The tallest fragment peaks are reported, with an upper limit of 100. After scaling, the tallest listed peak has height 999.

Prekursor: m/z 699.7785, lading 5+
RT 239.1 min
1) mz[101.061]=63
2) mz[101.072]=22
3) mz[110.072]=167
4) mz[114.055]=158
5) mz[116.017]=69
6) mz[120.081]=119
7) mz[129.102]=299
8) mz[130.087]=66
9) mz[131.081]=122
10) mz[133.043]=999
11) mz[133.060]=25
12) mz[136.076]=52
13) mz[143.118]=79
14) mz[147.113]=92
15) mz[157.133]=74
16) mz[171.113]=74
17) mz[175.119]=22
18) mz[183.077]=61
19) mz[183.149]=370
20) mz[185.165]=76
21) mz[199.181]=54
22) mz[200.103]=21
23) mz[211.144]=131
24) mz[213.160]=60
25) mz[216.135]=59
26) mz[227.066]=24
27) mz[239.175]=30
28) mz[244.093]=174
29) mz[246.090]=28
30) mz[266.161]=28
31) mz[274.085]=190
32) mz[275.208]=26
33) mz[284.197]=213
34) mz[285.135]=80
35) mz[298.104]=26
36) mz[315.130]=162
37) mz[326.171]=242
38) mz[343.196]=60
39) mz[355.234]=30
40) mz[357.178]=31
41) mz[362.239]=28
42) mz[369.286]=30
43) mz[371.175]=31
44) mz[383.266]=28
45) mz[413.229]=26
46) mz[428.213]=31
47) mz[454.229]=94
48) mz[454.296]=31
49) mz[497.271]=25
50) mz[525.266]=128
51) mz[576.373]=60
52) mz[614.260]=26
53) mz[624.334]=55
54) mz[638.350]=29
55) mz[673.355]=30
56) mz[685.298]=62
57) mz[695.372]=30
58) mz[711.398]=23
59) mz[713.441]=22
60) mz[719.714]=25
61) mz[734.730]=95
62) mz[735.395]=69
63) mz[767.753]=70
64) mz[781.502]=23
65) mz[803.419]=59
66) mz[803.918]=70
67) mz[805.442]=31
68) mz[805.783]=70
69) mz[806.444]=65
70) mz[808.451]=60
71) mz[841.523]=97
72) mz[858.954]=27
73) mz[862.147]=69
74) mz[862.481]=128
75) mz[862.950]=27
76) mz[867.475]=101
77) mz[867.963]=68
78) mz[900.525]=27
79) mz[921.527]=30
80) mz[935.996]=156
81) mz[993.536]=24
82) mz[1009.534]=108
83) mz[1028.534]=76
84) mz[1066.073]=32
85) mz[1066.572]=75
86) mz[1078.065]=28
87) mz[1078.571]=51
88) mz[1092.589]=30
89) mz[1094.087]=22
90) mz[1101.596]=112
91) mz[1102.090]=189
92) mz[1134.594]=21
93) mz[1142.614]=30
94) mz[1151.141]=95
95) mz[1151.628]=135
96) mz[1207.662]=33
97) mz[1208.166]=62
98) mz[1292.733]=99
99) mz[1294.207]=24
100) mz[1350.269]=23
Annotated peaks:
147.113  y1+
275.208  y2+
362.239  y3+
576.373  y5+
841.523  y7+
1142.614  y10+
803.419  y14++
867.475  y15++
935.996  y16++
624.334  y16+++
1009.534  y17++
673.355  y17+++
1066.073  y18++
1101.596  y19++
734.730  y19+++
1151.141  y20++
767.753  y20+++
1207.662  y21++
805.442  y21+++
1292.733  y23++
862.147  y23+++
114.055  b1+
274.085  b2+
129.102  y1-H2O+
130.087  y1-NH3+
858.954  y15-NH3++
1092.589  y19-H2O++
246.090  a2+
284.197  IGL internal
315.130  DQA internal
326.171  PLD internal
355.234  AIGL internal
357.178  LDQ internal
371.175  C(+57.02)PL internal
383.266  GLLV internal
413.229  FHK internal
428.213  LDQA internal
454.229  PLDQ internal
525.266  PLDQA internal
638.350  PLDQAI internal
101.072  imm(Q)
110.072  imm(H)
120.081  imm(F)
133.043  imm(C(cam))
136.076  imm(Y)
803.918  y14++ 13C
805.783  y21+++ 13C
862.481  y23+++ 13C
1066.572  y18++ 13C
1102.090  y19++ 13C
1208.166  y21++ 13C
Top candidate: (+42.01)-AC(+57.02)PLDQAIGLLVAIFHKYSGREGDKHTLSKK [99%]
Formula: C156H252N44O45S | Calculated monoisotopic mass: 3493.8504 Da | Bonds covered: 17 of 30 | Species: Homo sapiens

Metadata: Organism: Homo sapiens. The sample: material: peripheral blood mononuclear cells; treatment: inflammatory stimulation; extract: cytoplasmic protein fraction; method: Q Exactive, shotgun LC-MS/MS. Proteolysis was carried out with trypsin. Frag. method: HCD.